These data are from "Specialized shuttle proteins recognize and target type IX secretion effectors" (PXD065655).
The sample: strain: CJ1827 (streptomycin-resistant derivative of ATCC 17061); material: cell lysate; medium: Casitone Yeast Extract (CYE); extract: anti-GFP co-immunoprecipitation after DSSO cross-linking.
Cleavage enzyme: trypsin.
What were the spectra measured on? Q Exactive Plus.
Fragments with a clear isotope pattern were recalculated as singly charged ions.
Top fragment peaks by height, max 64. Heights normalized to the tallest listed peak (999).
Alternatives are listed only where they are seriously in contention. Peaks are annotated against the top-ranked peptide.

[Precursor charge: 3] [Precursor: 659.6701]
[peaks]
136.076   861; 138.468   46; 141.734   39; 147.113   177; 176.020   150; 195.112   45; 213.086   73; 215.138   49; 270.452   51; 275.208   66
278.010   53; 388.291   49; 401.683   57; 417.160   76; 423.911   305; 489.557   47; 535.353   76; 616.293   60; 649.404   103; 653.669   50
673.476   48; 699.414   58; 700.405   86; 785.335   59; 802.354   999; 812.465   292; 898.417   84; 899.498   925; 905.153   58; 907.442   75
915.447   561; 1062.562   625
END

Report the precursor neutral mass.
The neutral mass is 1975.988 Da, from (m/z − 1.00728) × 3.

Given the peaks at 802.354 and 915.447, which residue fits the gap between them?
The gap amounts to 113.093; the matching residue is leucine or isoleucine (L/I) at residue mass 113.084.

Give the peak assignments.
147.113 y1
275.208 y2
388.291 y3
649.404 y5
812.465 y6
899.498 y7
1062.562 y8
616.293 b5
802.354 b7
401.683 b7++
915.447 b8
785.335 b7-NH3
898.417 b8-NH3
907.442 b15-NH3++
653.669 parent-H2O+++
417.160 internal TEAD
136.076 Y immonium

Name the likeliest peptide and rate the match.
1) KQETEADLYSYNFLKK | 0.99

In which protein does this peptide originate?
Putative metalloprotease (SAMN05444388_103210, A0A1M5KTU8), residues 189 to 204.

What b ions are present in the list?
b5, b7 and b8.

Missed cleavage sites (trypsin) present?
The count is 2, after K1 and K15.

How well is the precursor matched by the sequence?
The theoretical m/z is 659.6703, which gives an error of -0.3 ppm.